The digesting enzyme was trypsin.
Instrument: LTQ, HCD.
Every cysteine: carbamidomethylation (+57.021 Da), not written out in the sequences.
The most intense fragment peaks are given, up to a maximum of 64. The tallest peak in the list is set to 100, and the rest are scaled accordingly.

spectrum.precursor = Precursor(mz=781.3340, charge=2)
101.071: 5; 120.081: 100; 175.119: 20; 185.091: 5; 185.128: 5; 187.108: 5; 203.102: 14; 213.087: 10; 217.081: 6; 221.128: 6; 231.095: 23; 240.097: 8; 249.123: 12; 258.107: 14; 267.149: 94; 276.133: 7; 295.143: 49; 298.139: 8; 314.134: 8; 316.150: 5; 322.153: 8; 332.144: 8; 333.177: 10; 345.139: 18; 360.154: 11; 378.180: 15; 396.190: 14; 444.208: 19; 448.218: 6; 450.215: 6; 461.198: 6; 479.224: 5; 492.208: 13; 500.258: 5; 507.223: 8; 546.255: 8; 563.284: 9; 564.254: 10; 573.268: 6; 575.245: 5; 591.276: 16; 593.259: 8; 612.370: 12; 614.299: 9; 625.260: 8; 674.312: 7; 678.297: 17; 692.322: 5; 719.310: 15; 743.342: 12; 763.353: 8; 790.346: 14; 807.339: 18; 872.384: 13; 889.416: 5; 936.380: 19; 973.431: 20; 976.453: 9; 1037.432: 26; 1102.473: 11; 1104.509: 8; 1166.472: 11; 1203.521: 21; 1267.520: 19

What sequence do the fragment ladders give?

Since the precursor at m/z 781.3340 has charge 2+, its neutral mass is 1560.653 Da.

From a start of water plus a proton (19.018), the y ions read from the C-terminal end:
y1 175.119: +156.101 = R
y2 322.153: +147.034 = M(+15.99)
y3 450.215: +128.062 = Q
y4 564.254: +114.039 = N
y5 678.297: +114.043 = N
y6 807.339: +129.042 = E
y7 936.380: +129.041 = E
y8 1037.432: +101.052 = T
y9 1166.472: +129.040 = E
y10 1267.520: +101.048 = T
Final y -> MH+: 294.14 = maybe F + F

Reading the b ions from the N-terminus, with a proton (1.007) as the start:
b2 295.143: +294.136 = maybe F + F
b3 396.190: +101.047 = T

Sequence with mass gaps: [294.136 Da]TETEENNQM[+15.9949]R.

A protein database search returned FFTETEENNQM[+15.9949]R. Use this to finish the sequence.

FF accounts for the 294.136 gap (calc. 294.137).
The peptide's calculated mass is 1560.651 Da.

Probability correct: 0.99
Fragment matches: {"immonium F": 120.081, "a2": 267.149, "b2": 295.143, "y8": 1037.432, "int TE": 231.095, "y10-CH4SO": 1203.521, "y8-CH4SO": 973.431, "y1": 175.119, "y10": 1267.520, "y7": 936.380, "y6": 807.339, "y5": 678.297, "b3-H2O": 378.180, "int TE-CO": 203.102, "b3": 396.190, "y7-CH4SO": 872.384, "int FT": 249.123, "y6-CH4SO": 743.342, "y9-CH4SO": 1102.473, "y9": 1166.472, "int TE-H2O": 213.087, "y4": 564.254, "y5-CH4SO": 614.299, "b4-H2O": 507.223, "y2": 322.153, "int TET-H2O": 314.134, "y10-H2O++": 625.260, "int TET": 332.144, "int FT-CO": 221.128, "y3": 450.215, "y4-CH4SO": 500.258, "immonium Q": 101.071}
Probable co-eluting peptide: AITTAQSVAPTACDR, charge 2, m/z 781.39; its peaks: b2 185.128, y6 719.310, y7 790.346, y8 889.416, y9 976.453, y10 1104.509